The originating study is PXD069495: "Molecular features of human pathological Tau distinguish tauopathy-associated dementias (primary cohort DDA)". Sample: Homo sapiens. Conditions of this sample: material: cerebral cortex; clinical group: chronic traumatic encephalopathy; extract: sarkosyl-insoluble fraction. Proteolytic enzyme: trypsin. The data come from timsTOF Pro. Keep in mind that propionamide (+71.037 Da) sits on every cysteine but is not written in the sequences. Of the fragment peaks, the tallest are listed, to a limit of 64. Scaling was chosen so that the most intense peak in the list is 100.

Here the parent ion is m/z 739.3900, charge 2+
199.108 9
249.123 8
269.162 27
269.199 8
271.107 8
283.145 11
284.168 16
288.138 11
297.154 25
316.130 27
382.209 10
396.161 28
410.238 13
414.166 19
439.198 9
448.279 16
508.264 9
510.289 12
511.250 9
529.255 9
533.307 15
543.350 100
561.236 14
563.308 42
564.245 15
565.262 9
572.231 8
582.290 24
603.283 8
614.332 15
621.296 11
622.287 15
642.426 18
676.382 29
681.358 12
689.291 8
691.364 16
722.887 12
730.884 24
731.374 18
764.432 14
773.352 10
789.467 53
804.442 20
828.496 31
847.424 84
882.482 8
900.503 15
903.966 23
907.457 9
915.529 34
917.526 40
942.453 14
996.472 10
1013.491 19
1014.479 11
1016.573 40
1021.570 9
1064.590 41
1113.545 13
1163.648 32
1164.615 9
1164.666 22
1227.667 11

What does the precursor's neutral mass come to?
The m/z less the proton mass (1.00728), all multiplied by 2, is 1476.765 Da.

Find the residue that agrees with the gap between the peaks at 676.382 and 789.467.
Gap: 113.085 | Match: leucine or isoleucine (L/I) | Residue mass: 113.084

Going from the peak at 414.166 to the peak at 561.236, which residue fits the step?
The peaks are 147.070 apart, matching phenylalanine (F) with residue mass 147.068.

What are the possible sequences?
YSYFQLLDSLTK (prob. 0.99)

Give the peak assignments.
789.47 y7; 563.31 y5; 1064.59 y9; 917.53 y8; 676.38 y6; 396.16 b3-H2O; 414.17 b3; 448.28 y4; 614.33 y10 2+; 900.50 y8-NH3; 561.24 b4; 1227.67 y10; 439.20 int(YFQ); 689.29 b5